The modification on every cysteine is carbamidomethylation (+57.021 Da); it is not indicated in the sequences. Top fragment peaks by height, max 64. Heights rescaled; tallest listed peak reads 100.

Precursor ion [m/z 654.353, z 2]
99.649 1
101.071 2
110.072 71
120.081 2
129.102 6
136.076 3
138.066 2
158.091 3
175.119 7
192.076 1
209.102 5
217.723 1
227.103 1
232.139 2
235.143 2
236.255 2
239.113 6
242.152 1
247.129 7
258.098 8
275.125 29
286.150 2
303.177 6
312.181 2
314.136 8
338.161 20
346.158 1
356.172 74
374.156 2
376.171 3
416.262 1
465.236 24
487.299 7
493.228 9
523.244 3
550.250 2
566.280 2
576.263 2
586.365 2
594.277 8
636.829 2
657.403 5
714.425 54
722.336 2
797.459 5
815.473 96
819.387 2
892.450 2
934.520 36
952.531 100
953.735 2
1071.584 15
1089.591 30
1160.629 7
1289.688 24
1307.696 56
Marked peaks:
| m/z | ion |
|---|---|
| 175.12 | y_1 |
| 232.14 | y_2 |
| 303.18 | y_3 |
| 416.26 | y_4 |
| 487.30 | y_5 |
| 586.37 | y_6 |
| 657.40 | y_7 |
| 714.43 | y_8 |
| 815.47 | y_9 |
| 952.53 | y_10 |
| 1089.59 | y_11 |
| 1160.63 | y_12 |
| 356.17 | b_3 |
| 493.23 | b_4 |
| 594.28 | b_5 |
| 722.34 | b_7 |
| 892.45 | b_9 |
| 158.09 | y_1-NH3 |
| 286.15 | y_3-NH3 |
| 797.46 | y_9-H2O |
| 934.52 | y_10-H2O |
| 1071.58 | y_11-H2O |
| 338.16 | b_3-H2O |
| 576.26 | b_5-H2O |
| 465.24 | a_4 |
| 566.28 | a_5 |
| 1307.70 | parent |
| 209.10 | int AH |
| 239.11 | int HT |
| 242.15 | int AVA |
| 247.13 | int HH-CO |
| 275.13 | int HH |
| 376.17 | int HHT |
| 110.07 | immonium H |
| 120.08 | immonium F |
Match: FAHHTGAVAIAGR
Assignment confidence: almost certain, 99%
Other contenders: none close
Molecular formula: C58H90N20O15
Matched intensity: 90%
Cleavages seen: 12 of 12
Measured neutral mass: 1306.691 Da
Residues the ladder does not order: none

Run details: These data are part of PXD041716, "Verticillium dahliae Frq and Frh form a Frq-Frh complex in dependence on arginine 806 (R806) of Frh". Biological source: Verticillium dahliae JR2. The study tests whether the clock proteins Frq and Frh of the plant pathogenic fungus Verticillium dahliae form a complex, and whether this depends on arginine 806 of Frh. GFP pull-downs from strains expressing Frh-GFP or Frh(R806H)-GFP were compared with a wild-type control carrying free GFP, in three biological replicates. The proteins were cleaved with trypsin. Measured on Q Exactive HF. Charge deconvolution was applied to those fragments whose charge was readable.